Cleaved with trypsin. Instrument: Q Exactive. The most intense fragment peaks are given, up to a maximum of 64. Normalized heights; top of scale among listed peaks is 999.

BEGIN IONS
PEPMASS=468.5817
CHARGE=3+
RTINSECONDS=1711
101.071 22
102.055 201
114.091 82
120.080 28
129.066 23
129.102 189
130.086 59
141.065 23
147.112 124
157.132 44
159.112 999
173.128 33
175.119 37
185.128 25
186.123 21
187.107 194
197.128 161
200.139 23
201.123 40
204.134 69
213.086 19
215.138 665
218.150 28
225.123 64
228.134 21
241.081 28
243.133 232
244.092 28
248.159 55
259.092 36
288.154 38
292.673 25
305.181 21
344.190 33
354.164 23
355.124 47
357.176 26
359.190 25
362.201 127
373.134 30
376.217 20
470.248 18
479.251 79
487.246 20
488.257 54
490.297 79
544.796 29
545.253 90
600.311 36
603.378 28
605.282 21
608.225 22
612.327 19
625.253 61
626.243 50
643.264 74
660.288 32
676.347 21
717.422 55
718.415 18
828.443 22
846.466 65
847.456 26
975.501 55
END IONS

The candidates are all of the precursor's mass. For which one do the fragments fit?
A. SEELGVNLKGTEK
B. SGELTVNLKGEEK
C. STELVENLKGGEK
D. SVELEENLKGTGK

D, SVELEENLKGTGK. A count of matched b and y ions gives 1 for A, 1 for B, 1 for C and 12 for D.

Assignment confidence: high, 99%
Marked peaks:
y1 147.11
y2 204.13
y3 305.18
y4 362.20
y5 490.30
y6 603.38
y7 717.42
y8 846.47
y9 975.50
y9^2+ 488.26
y10^2+ 544.80
b2 187.11
y1-H2O 129.10
y1-NH3 130.09
y2-H2O 186.12
y4-H2O 344.19
y9-H2O^2+ 479.25
y11-H2O^2+ 600.31
a2 159.11
a3 288.15
int NL-CO 200.14
int EL-CO 215.14
int EL-H2O 225.12
int NL 228.13
int EE-H2O 241.08
int EL 243.13
int EN 244.09
int EE 259.09
int EEN-H2O 355.12
int ENL 357.18
int EEN 373.13
imm(E) 102.06